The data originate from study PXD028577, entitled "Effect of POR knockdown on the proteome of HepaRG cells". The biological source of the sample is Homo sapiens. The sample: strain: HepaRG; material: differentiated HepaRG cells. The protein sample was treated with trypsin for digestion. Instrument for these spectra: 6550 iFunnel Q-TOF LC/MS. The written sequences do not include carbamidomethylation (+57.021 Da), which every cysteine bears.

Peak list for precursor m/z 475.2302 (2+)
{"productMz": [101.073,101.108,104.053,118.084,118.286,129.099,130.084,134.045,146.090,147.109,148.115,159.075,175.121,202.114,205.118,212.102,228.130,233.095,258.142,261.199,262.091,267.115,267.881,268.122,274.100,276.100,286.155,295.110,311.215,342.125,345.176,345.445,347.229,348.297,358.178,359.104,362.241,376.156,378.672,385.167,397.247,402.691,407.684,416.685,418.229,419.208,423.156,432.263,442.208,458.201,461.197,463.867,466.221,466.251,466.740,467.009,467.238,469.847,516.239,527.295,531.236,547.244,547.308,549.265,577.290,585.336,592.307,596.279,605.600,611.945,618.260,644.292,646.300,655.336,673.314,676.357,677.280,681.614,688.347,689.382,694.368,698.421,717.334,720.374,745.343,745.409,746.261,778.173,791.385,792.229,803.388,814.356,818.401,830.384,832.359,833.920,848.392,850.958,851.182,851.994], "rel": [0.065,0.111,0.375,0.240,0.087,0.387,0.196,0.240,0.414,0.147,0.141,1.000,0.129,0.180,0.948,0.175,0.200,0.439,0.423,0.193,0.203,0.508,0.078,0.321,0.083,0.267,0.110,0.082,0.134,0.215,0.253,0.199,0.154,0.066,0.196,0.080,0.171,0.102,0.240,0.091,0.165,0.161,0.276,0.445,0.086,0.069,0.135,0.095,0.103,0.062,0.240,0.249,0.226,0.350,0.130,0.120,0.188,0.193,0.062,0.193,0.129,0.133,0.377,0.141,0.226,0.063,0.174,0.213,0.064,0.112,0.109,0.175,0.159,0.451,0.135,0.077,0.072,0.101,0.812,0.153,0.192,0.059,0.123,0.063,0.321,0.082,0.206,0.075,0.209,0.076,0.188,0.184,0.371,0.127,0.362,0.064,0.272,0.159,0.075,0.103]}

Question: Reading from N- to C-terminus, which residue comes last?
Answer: Valine [V].

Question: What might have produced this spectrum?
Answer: TGDEKDVSV
P(correct): 0.90
Alternative assignments: n/a

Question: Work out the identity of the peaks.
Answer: 159.075 b2, 205.118 y2, 416.685 b8++, 547.308 y5, 832.359 b8, 745.343 b7, 407.684 b8-H2O++, 848.392 y8, 118.084 y1, 466.221 p-H2O++, 791.385 y7, 814.356 b8-H2O, 531.236 b5, 830.384 y8-H2O, 717.334 a7, 101.108 immonium K, 274.100 b3, 676.357 y6, 419.208 y4

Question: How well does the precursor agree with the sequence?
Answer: The error is +6.1 ppm relative to the theoretical m/z of 475.2273.

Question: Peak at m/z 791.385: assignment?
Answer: m/z 791.385 = y7; the last 7 residues (DEKDVSV), charge 1+.

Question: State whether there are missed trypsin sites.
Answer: Cleavage did not occur after K5; the total is 1.

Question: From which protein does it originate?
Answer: Hsp90 co-chaperone Cdc37 (CDC37, Q16543), residues 370 to 378.